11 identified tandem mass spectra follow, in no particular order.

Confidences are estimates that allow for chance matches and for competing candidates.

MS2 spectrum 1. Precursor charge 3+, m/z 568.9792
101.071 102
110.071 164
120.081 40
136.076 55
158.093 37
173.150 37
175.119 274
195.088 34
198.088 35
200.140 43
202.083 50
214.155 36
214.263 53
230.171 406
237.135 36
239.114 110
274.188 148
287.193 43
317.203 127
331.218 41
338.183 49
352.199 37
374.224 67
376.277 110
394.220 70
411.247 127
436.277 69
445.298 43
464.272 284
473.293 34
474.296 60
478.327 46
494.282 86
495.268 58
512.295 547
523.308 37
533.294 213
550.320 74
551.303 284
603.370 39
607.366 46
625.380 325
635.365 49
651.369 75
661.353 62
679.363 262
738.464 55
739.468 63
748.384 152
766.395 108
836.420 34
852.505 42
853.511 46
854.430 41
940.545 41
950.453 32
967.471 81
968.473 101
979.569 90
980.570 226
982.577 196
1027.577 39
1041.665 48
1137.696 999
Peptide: [+229.1629]-SFSQSSNLITHVR - 99%
Monoisotopic mass: 1703.9158 Da; Precursor error: -0.0 ppm; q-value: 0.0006; Precursor neutral mass: 1703.916 Da
Labelled peaks:
101.071: immonium Q
110.071: immonium H
120.081: immonium F
158.093: y1-NH3
175.119: y1
202.083: int. SN
230.171: tag ion
237.135: int. HV
239.114: int. TH
274.188: y2
317.203: b1
338.183: int. THV
352.199: int. ITH
394.220: y3-NH3
411.247: y3
436.277: a2
464.272: b2
494.282: y4-H2O
495.268: y4-NH3
512.295: y4
523.308: a3
533.294: b3-H2O
551.303: b3
607.366: y5-H2O
625.380: y5
651.369: a4
661.353: b4-H2O
679.363: b4
738.464: y6
748.384: b5-H2O
766.395: b5
852.505: y7
853.511: y7 isotope
950.453: b7-NH3
967.471: b7

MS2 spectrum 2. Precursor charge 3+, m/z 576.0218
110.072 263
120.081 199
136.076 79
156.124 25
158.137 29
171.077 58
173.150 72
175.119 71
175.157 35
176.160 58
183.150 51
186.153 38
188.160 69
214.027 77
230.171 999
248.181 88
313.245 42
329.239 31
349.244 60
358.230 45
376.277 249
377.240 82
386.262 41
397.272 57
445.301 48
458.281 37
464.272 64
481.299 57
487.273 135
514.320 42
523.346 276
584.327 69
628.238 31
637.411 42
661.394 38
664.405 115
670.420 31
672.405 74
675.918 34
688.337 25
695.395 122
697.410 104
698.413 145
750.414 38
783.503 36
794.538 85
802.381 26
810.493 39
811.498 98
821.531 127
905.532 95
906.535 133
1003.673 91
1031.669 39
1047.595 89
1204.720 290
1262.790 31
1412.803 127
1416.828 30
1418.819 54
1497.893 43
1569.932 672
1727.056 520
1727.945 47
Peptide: [+229.1629]-FSK[+229.1629]PIGDFK[+229.1629] - 99%
Monoisotopic mass: 1725.0434 Da; Precursor error: +0.1 ppm; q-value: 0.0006; Precursor neutral mass: 1725.044 Da
Labelled peaks:
120.081: immonium F
230.171: tag ion
349.244: a1
376.277: y1
377.240: b1
464.272: b2
523.346: y2
695.395: y4
821.531: b3
905.532: y6
1003.673: a5
1031.669: b5
1262.790: y7

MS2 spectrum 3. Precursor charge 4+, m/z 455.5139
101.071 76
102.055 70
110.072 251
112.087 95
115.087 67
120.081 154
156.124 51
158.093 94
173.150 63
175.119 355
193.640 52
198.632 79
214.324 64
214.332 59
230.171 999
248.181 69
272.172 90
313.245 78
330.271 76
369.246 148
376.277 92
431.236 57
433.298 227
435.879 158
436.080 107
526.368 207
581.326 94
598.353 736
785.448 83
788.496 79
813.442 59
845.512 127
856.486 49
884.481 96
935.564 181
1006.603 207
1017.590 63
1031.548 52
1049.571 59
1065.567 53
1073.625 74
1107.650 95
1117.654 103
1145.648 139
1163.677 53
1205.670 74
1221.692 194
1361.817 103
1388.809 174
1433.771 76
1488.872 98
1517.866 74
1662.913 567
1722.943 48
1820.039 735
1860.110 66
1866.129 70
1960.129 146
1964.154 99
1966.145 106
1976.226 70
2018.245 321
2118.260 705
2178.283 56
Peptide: [+229.1629]-RPDNTAFK[+229.1629]QQR - 99%
Monoisotopic mass: 1818.0266 Da; Precursor error: -0.1 ppm; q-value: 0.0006; Precursor neutral mass: 1818.026 Da
Labelled peaks:
101.071: immonium Q
112.087: immonium R-NH3
120.081: immonium F
158.093: y1-NH3
175.119: y1
193.640: b1++
230.171: tag ion
431.236: y3
581.326: b3-NH3
598.353: b3
785.448: a5
788.496: y4
813.442: b5
856.486: a6
884.481: b6
935.564: y5
1006.603: y6
1031.548: b7
1107.650: y7
1221.692: y8
1388.809: b8
1433.771: y10

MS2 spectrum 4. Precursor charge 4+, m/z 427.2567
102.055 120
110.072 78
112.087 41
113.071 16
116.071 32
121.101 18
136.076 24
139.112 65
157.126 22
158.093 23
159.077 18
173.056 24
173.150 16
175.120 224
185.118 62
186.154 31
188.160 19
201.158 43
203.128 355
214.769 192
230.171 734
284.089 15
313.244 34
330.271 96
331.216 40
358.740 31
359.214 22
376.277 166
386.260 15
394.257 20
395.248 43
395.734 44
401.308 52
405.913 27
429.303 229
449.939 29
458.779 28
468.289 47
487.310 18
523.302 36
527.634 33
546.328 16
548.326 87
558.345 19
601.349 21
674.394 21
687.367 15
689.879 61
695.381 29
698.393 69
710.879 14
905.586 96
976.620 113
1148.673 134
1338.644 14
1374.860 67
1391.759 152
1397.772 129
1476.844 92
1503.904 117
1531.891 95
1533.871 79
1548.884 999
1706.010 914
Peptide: [+229.1629]-EK[+229.1629]AEEK[+229.1629]ER - 90%
Monoisotopic mass: 1704.9979 Da; Precursor error: -0.1 ppm; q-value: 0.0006; Precursor neutral mass: 1704.998 Da
Labelled peaks:
102.055: immonium E
112.087: immonium R-NH3
158.093: y1-NH3
175.120: y1
230.171: tag ion
331.216: y3++
358.740: b2++
359.214: b1
394.257: b3++
395.734: y4++
449.939: y7+++
458.779: b4++
468.289: b6+++
523.302: b5++
1503.904: a7
1531.891: b7
1706.010: precursor

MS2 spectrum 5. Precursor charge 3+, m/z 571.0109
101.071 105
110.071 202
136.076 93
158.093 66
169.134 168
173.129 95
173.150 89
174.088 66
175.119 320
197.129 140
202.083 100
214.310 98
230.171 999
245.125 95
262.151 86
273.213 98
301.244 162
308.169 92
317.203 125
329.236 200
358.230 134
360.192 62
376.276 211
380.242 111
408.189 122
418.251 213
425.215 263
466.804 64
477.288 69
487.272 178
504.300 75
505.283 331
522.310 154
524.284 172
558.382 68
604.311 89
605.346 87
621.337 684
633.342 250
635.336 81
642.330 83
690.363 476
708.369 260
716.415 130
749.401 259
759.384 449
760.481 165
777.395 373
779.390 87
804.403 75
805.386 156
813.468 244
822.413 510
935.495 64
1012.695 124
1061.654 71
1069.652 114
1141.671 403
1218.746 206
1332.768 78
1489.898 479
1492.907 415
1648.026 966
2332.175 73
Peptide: [+229.1629]-QYNPK[+229.1629]M[+15.9949]VK[+229.1629] - 90%
Monoisotopic mass: 1710.0107 Da; Precursor error: +0.1 ppm; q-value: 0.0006; Precursor neutral mass: 1710.011 Da
Labelled peaks:
101.071: immonium Q
136.076: immonium Y
230.171: tag ion
358.230: b1
376.276: y1
558.382: y3-CH4SO
605.346: y3-NH3
635.336: b3
1012.695: y5-CH4SO

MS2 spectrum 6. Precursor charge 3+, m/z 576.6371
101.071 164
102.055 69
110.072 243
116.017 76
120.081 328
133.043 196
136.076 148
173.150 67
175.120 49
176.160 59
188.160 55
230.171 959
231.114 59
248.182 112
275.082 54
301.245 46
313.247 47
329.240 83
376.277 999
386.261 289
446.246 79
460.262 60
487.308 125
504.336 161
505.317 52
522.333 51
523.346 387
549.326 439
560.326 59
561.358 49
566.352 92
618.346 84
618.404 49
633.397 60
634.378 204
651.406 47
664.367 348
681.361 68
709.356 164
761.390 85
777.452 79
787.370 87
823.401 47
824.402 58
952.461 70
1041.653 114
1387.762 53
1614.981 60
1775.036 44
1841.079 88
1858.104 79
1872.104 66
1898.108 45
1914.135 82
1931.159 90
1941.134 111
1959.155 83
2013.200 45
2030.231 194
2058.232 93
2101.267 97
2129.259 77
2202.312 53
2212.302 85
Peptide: [+229.1629]-VGYC[+57.0215]NQLC[+57.0215]QK[+229.1629] - 99%
Monoisotopic mass: 1726.8900 Da; Precursor error: -0.3 ppm; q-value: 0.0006; Precursor neutral mass: 1726.889 Da
Labelled peaks:
101.071: immonium Q
133.043: immonium C(cam)
136.076: immonium Y
230.171: tag ion
301.245: a1
329.240: b1
376.277: y1
386.261: b2
487.308: y2-NH3
504.336: y2
549.326: b3
664.367: y3
681.361: a4
709.356: b4
777.452: y4
823.401: b5

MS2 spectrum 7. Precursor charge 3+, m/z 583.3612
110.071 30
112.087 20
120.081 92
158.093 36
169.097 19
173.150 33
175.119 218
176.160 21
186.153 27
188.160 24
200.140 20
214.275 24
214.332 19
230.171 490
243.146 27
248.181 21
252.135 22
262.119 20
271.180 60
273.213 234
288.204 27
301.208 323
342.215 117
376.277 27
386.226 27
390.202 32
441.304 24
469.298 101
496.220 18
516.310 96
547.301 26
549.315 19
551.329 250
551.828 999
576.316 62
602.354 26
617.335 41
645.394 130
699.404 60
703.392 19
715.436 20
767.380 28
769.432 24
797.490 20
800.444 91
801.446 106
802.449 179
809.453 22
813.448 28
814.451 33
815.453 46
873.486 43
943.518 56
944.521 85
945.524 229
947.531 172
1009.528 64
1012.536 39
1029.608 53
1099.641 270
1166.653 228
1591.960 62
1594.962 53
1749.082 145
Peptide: [+229.1629]-C[+57.0215]LVIEK[+229.1629]NGK[+229.1629] - 90%
Monoisotopic mass: 1747.0635 Da; Precursor error: -1.0 ppm; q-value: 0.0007; Precursor neutral mass: 1747.062 Da
Labelled peaks:
230.171: tag ion
376.277: y1
390.202: b1
602.354: b3
715.436: b4

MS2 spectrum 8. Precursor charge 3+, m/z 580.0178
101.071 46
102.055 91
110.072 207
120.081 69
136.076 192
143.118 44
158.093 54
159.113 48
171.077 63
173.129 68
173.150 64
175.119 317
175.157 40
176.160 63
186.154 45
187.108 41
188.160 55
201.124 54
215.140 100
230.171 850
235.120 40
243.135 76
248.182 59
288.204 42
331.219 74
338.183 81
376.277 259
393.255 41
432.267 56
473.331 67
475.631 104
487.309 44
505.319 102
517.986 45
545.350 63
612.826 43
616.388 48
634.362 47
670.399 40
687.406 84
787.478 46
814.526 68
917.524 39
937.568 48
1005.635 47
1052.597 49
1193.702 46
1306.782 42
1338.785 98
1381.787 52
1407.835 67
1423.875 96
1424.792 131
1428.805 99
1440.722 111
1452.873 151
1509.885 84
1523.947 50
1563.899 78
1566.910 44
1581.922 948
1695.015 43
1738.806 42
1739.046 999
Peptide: [+229.1629]-TTLAMK[+229.1629]EEK[+229.1629] - 90%
Monoisotopic mass: 1737.0315 Da; Precursor error: +0.0 ppm; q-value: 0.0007; Precursor neutral mass: 1737.032 Da
Labelled peaks:
102.055: immonium E
230.171: tag ion
331.219: b1
376.277: y1
432.267: b2
487.309: y2-H2O
505.319: y2
545.350: b3
616.388: b4
634.362: y3
1193.702: y6
1306.782: y7
1407.835: y8

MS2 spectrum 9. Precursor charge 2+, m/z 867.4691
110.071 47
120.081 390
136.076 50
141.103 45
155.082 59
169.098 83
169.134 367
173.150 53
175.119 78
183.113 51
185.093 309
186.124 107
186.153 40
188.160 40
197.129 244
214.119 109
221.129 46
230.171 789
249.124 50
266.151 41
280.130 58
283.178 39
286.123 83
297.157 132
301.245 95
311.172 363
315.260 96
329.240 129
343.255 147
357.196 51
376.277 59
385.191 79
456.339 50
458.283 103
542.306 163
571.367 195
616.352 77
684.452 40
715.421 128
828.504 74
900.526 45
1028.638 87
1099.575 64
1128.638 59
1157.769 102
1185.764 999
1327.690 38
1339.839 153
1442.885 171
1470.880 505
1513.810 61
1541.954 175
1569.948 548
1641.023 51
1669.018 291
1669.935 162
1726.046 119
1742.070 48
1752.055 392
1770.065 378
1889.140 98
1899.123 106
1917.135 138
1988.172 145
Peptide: [+229.1629]-LLDISELDM[+15.9949]VGAGR - 90%
Monoisotopic mass: 1732.9232 Da; Precursor error: +0.2 ppm; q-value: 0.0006; Precursor neutral mass: 1732.924 Da
Labelled peaks:
175.119: y1
230.171: tag ion
315.260: a1
343.255: b1
456.339: b2
542.306: y6-CH4SO
571.367: b3
684.452: b4
900.526: b6
1099.575: y11-CH4SO
1128.638: b8
1327.690: y13-CH4SO

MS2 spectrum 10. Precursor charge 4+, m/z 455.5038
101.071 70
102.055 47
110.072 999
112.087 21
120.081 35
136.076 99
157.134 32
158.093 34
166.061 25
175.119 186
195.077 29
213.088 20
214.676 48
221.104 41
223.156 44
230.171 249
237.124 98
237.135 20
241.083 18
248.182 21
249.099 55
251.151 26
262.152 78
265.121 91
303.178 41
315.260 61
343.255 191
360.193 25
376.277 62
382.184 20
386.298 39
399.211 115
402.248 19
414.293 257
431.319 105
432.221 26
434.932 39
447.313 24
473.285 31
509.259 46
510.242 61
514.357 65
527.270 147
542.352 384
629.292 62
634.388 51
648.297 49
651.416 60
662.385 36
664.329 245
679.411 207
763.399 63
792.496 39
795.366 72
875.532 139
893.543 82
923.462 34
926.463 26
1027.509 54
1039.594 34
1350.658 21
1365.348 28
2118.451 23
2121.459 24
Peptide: [+229.1629]-LAQHITYVHQHSR - 99%
Monoisotopic mass: 1817.9852 Da; Precursor error: +0.5 ppm; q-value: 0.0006; Precursor neutral mass: 1817.986 Da
Labelled peaks:
101.071: immonium Q
110.072: immonium H
112.087: immonium R-NH3
136.076: immonium Y
158.093: y1-NH3
175.119: y1
223.156: int. HI-CO
230.171: tag ion
237.124: int. TY-CO
237.135: int. VH
251.151: int. HI
262.152: y2
265.121: int. TY
315.260: a1
343.255: b1
382.184: y3-NH3
386.298: a2
399.211: y3
414.293: b2
509.259: y4-H2O
510.242: y4-NH3
514.357: a3
527.270: y4
542.352: b3
651.416: a4
662.385: b4-NH3
664.329: y5
679.411: b4
763.399: y6
792.496: b5
875.532: b6-H2O
893.543: b6
926.463: y7
1027.509: y8

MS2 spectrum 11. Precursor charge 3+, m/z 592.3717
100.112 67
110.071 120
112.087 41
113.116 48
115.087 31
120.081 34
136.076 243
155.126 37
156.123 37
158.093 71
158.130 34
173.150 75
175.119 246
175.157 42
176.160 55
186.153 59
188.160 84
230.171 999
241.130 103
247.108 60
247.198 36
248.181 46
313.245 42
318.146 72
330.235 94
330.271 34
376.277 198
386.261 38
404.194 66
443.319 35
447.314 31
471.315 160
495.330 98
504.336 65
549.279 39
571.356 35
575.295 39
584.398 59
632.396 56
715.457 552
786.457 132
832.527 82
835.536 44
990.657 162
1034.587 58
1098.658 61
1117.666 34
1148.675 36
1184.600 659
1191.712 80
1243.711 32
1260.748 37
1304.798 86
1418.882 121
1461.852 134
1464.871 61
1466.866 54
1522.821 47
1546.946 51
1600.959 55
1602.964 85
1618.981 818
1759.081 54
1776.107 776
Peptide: [+229.1629]-QLLSDK[+229.1629]QQK[+229.1629] - 90%
Monoisotopic mass: 1774.0921 Da; Precursor error: +0.6 ppm; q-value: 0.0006; Precursor neutral mass: 1774.093 Da
Labelled peaks:
230.171: tag ion
330.235: a1
376.277: y1
443.319: a2
471.315: b2
495.330: y4++
504.336: y2
584.398: b3
632.396: y3
786.457: b5
1191.712: y6
1304.798: y7

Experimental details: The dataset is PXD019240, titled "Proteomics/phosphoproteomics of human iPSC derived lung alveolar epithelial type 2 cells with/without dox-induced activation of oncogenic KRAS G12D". Sample organism: Homo sapiens. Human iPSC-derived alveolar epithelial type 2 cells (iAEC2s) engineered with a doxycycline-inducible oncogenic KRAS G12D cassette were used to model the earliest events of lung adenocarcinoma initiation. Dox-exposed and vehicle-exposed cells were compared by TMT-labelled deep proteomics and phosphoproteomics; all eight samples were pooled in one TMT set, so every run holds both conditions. Protease used: trypsin. Source instrument: Q Exactive HF-X. Where isotope peaks gave a fragment's charge, it was converted to its singly charged m/z.